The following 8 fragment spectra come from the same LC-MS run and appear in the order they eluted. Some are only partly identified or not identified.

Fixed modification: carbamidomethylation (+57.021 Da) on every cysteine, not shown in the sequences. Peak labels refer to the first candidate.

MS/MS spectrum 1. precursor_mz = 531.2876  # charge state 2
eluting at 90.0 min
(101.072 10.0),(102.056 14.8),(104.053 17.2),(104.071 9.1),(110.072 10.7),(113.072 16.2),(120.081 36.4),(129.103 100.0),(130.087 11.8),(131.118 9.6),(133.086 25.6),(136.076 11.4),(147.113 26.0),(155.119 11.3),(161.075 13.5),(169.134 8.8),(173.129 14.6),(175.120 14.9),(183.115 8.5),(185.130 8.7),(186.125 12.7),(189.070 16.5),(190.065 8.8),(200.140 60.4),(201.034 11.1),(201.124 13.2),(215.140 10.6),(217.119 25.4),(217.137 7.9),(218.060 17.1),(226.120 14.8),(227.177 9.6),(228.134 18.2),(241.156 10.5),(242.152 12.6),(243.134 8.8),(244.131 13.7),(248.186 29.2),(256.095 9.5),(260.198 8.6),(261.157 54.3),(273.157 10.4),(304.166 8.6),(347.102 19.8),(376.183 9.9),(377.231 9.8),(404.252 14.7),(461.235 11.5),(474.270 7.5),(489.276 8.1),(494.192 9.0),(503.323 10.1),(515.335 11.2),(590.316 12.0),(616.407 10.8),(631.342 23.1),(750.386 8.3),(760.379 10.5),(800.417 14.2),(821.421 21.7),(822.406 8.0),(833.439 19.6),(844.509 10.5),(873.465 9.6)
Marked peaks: b3 at 347.102, b2 at 218.060, Imm-E at 102.056, y4 at 404.252, y6 at 616.407, y8 at 844.509, y5 at 503.323, a2 at 190.065, y2 at 260.198
Peptide: GCEVIVSGKL (prob. 90%)
Formula: C45H80N12O15S
Explained intensity: 11%
Residues whose order the peaks leave open: G1-C2, S7-G8, K9-L10
Probable co-eluting peptide: NLDKTIDNK (2+), giving y1 at 147.113, b2 at 228.134, y2 at 261.157, y3 at 376.183, y5 at 590.316, b7 at 800.417, y7 at 833.439

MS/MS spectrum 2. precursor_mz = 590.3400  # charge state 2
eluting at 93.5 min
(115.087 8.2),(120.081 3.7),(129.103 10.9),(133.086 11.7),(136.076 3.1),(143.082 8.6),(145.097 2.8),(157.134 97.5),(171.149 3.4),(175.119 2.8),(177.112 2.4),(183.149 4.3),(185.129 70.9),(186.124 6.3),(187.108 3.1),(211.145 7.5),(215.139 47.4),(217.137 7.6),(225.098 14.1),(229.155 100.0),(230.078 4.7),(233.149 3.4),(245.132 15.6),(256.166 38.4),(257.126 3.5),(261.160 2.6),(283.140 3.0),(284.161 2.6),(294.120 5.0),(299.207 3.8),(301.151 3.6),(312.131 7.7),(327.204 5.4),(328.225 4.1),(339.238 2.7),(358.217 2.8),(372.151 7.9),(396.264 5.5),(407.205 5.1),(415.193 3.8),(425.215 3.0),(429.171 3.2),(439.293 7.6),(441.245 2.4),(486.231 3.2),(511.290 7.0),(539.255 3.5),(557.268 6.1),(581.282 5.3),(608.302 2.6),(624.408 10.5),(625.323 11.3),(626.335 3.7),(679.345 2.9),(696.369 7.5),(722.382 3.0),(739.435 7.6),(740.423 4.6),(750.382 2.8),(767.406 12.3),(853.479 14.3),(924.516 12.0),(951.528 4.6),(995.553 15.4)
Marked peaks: y2 at 229.155, a2 at 157.134, b2 at 185.129, b3 at 256.166, y10 at 995.553, y8 at 853.479, y9 at 924.516, y6 at 624.408, AA internal at 143.082, AA-CO internal at 115.087, AAND internal at 372.151, y7 at 739.435, y4 at 439.293, y2-H2O at 211.145, GK internal at 186.124, GKPL internal at 396.264, b4 at 327.204, ND internal at 230.078, b10 at 951.528, NDGK internal at 415.193, a4 at 299.207, DGK internal at 301.151, AAN internal at 257.126, KPL internal at 339.238, b5 at 441.245
Peptide: AIAANDGKPLPL (prob. 99%)
Formula: C53H90N14O16
Explained intensity: 64%
Protein: Uncharacterized protein (AXG93_1615s1000, A0A176VUL2)
Species: Marchantia polymorpha
Residues whose order the peaks leave open: A1-I2, G7-K8, P9-L10, P11-L12

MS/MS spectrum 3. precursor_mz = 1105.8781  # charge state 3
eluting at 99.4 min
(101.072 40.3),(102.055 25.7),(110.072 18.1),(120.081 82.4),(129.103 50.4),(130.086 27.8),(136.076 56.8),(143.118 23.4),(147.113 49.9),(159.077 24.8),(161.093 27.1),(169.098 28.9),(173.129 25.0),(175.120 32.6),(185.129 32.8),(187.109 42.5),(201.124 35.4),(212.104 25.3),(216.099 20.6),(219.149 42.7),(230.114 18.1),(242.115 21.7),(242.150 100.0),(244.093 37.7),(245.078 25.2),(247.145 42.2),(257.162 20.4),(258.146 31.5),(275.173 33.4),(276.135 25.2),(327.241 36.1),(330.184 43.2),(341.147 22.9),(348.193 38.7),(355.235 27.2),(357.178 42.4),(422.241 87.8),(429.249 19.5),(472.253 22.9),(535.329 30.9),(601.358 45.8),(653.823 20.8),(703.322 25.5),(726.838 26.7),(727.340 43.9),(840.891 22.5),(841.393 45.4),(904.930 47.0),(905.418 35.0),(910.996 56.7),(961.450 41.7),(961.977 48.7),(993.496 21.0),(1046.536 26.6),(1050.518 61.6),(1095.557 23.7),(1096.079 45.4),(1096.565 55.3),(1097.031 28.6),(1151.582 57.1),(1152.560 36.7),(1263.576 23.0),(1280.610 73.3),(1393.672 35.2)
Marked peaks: QL internal at 242.150, y3 at 422.241, Imm-F at 120.081, y11 at 1280.610, y9 at 1050.518, y10 at 1151.582, y1-H2O at 129.103, y1 at 147.113, b16 2+ at 904.930, b15 2+ isotope at 841.393, b13 2+ isotope at 727.340, b3-H2O at 330.184, a2 at 219.149, IDQ internal at 357.178, b2 at 247.145, b17 2+ at 961.450, Imm-Q at 101.072, b3 at 348.193, DQ internal at 244.093, b21-H2O 2+ at 1152.560, TV internal at 201.124, y12 at 1393.672, y2 at 275.173, y2-NH3 at 258.146, y4 at 535.329, y1-NH3 at 130.086, QLI internal at 355.235, b13 2+ at 726.838, Imm-E at 102.055, FQ internal at 276.135, DE internal at 245.078, TV-CO internal at 173.129, TG internal at 159.077, y11-NH3 at 1263.576, b15 2+ at 840.891, y8 at 993.496, DQ-CO internal at 216.099, y2-H2O at 257.162, b4-H2O at 429.249
Peptide: VFTVTGQKADEEM[Oxidation]IDQLIETGNSEQIFQK as its M+1 isotope (prob. 99%)
Formula: C143H228N36O52S
Explained intensity: 66%
Protein: t-SNARE coiled-coil homology domain-containing protein (AXG93_1160s1150, A0A176VLB9)
Species: Marchantia polymorpha
Residues whose order the peaks leave open: V1-F2, V4-M13, I14-D15, N22-Q25

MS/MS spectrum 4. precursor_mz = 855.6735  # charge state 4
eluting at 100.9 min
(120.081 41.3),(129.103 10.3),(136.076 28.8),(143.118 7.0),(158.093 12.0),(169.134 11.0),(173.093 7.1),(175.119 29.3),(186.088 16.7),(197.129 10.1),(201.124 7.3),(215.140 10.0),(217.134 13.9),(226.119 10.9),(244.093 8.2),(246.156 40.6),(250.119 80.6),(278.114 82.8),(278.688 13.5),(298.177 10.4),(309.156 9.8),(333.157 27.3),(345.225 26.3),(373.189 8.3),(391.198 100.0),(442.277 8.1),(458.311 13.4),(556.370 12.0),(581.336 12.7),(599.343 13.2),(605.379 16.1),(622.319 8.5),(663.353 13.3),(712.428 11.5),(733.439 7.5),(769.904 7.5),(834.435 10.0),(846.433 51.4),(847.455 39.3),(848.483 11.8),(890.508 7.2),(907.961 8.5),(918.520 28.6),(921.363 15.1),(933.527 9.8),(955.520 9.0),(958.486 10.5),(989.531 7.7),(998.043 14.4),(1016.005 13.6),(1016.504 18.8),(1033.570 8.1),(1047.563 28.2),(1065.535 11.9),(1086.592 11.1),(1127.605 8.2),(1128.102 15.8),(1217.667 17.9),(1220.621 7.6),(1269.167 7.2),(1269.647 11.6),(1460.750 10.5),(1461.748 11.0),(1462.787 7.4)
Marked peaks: Imm-F at 120.081, y22 2+ isotope at 1128.102, b8 at 921.363, y19 2+ at 998.043, y5-NH3 2+ at 298.177, y1-H2O at 129.103, y18 2+ at 933.527, y22 2+ at 1127.605, y20 2+ at 1033.570, y19-NH3 2+ at 989.531
Peptide: M[Oxidation]SDLEQSNPFSTAESASAEVVSLEAPIKHVTK as its M+1 isotope (prob. 60%)

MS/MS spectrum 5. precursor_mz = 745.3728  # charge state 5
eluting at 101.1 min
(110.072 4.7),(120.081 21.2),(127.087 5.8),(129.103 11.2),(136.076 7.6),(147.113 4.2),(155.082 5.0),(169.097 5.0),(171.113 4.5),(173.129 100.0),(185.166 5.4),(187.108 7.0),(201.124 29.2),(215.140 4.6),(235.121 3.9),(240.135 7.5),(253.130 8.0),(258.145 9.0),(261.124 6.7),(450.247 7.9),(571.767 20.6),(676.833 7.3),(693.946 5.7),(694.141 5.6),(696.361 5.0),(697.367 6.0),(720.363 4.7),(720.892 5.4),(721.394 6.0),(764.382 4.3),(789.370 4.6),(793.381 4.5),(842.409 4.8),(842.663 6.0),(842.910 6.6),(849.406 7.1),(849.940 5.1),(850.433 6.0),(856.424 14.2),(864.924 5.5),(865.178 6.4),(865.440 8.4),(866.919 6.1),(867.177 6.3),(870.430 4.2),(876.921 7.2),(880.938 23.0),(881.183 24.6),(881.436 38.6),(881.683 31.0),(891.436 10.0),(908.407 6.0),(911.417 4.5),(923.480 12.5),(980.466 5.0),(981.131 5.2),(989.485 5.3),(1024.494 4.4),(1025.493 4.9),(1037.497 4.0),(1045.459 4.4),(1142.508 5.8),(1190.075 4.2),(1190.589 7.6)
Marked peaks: a2 at 173.129, b2 at 201.124, Imm-F at 120.081, y10 2+ at 571.767, y15 2+ at 856.424, y24 3+ at 891.436, b3 at 258.145, y4 at 450.247, Imm-Y at 136.076, b3-H2O at 240.135, y12 2+ at 676.833, LM[Oxidation] internal at 261.124, y8 at 908.407, y10 at 1142.508, GP-CO internal at 127.087, GP internal at 155.082, Imm-H at 110.072, TL internal at 215.140, LG internal at 171.113, y7 at 793.381, y9 at 1045.459, y18 2+ at 1037.497
Peptide: SLGPSEVLHEPTADTLM[Oxidation]SKPYVPLPHDVEDFGAR as its M+2 isotope (prob. 90%)
Formula: C165H254N42O54S
Explained intensity: 46%
Residues whose order the peaks leave open: S1-L2, P4-E10, P11-L16, M17-K19, P20-V22, P23-L24, V28-D30, F31-R34

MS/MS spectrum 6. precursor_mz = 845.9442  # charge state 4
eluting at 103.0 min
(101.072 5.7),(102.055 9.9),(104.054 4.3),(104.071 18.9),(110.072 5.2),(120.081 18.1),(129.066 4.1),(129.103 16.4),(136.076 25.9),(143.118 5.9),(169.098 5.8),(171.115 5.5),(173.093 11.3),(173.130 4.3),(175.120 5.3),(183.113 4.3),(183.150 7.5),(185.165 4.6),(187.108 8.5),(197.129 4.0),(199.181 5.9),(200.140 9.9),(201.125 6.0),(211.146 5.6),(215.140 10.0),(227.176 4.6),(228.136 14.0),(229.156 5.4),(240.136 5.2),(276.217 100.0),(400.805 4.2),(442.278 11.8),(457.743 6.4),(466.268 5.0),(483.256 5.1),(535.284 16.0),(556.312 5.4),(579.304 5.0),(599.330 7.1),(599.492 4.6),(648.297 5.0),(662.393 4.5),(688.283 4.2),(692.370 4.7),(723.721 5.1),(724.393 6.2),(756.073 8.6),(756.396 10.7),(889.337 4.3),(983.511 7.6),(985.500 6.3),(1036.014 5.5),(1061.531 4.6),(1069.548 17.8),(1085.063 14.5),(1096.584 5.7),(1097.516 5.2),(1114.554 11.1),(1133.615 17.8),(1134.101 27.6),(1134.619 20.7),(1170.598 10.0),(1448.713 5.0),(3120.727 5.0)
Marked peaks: Imm-Y at 136.076, Imm-F at 120.081, y20 2+ at 1133.615, y8 at 1069.548, y8 2+ at 535.284, y19 2+ at 1085.063, b2 at 228.136, b10 at 1114.554, y9 at 1170.598, Imm-E at 102.055, a2 at 200.140, y20 3+ at 756.073, b8 2+ at 457.743, b9 at 985.500, b21-H2O 2+ at 1096.584, b5 at 556.312, y1 at 175.120, b10-NH3 at 1097.516, y19 3+ at 723.721, b27-H2O 2+ at 1448.713, y3 at 466.268, Imm-M at 104.054
Peptide: INAKEPFNAEPPPSALVASYITPIDMFYKR as its M+1 isotope (prob. 90%)
Formula: C157H239N37O44S
Explained intensity: 36%
Residues whose order the peaks leave open: I1-N2, A3-E5, P6-N8, P12-I21, P23-F27, Y28-K29

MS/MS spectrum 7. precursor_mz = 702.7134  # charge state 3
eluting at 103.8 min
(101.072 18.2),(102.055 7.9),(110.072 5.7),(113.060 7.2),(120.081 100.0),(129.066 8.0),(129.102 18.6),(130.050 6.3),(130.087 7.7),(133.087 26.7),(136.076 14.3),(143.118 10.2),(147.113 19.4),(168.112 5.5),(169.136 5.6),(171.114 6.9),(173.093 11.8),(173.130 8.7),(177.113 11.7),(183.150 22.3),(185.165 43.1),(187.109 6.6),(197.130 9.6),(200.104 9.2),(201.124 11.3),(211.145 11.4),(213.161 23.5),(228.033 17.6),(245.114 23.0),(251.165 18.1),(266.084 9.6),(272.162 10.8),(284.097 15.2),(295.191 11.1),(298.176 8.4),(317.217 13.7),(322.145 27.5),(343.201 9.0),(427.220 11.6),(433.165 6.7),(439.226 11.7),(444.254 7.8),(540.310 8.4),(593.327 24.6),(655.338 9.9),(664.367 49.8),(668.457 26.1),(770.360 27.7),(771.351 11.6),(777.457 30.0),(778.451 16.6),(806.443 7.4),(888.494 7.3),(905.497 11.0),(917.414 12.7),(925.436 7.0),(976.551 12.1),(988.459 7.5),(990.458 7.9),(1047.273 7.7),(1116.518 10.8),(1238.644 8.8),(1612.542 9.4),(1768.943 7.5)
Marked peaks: Imm-F at 120.081, y6 at 664.367, a2 at 185.165, y7 at 777.457, y5 at 593.327, b2 at 213.161, y1 at 147.113, y1-H2O at 129.102, Imm-Q at 101.072, y3 at 317.217, y9 at 976.551, PISE internal at 427.220, y8 at 905.497, y11 at 1238.644, PIS internal at 298.176, Imm-E at 102.055, y8-H2O 2+ at 444.254, y1-NH3 at 130.087, y8-NH3 at 888.494
Peptide: LVPISELDDFAQLAFEGIK as its M+1 isotope (prob. 99%)
Formula: C98H153N21O30
Explained intensity: 44%
Residues whose order the peaks leave open: L1-V2, P3-D8, D9-F10, F15-E16, G17-I18

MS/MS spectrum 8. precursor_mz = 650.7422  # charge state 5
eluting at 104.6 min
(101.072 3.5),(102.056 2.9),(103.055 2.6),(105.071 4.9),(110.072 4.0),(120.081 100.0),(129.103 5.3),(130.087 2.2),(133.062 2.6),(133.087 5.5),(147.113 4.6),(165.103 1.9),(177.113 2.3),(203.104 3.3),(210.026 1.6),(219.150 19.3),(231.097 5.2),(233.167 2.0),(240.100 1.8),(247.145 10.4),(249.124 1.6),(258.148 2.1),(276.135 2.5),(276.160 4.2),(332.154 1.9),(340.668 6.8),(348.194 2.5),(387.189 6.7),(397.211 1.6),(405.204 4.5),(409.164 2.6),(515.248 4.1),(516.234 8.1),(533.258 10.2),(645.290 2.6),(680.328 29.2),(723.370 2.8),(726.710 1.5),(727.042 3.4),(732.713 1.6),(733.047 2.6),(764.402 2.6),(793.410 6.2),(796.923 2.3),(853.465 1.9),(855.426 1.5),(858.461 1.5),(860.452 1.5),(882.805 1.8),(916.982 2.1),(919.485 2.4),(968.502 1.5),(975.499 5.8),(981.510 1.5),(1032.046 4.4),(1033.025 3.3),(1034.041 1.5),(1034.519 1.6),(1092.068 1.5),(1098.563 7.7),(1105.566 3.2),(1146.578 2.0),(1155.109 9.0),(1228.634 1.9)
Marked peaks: Imm-F at 120.081, y5 at 680.328, a2 at 219.150, b2 at 247.145, y4 at 533.258, b20 2+ at 1155.109, y4-NH3 at 516.234, b19 2+ at 1098.563, y5 2+ at 340.668, y3-H2O at 387.189, y6 at 793.410, y1-H2O at 129.103, TE internal at 231.097, y1 at 147.113, y3 at 405.204, y2 at 276.160, y4-H2O at 515.248, Imm-H at 110.072, Imm-Q at 101.072, y3 2+ at 203.104, Imm-E at 102.056, b19 3+ isotope at 733.047, FQ internal at 276.135, b3 at 348.194, y1-NH3 at 130.087, y2-H2O at 258.148, b20-NH3 2+ at 1146.578, b21 2+ at 1228.634, y5-NH3 2+ at 332.154, FT internal at 249.124, b19 3+ at 732.713, y6 2+ at 397.211, b17-H2O 2+ at 968.502, y21 3+ at 858.461, b18 2+ at 1034.041
Peptide: VFTEQAENLLKEAITEHIELFLFQEEK as its M+1 isotope (prob. 90%)
Formula: C149H230N34O47
Explained intensity: 79%
Residues whose order the peaks leave open: V1-F2, E4-A6, E7-I18

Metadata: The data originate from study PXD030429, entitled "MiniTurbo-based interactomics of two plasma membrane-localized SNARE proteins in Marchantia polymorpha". Organism: Marchantia polymorpha. Protease for the digest: trypsin. Acquisition details: instrument Q Exactive, fragmentation HCD.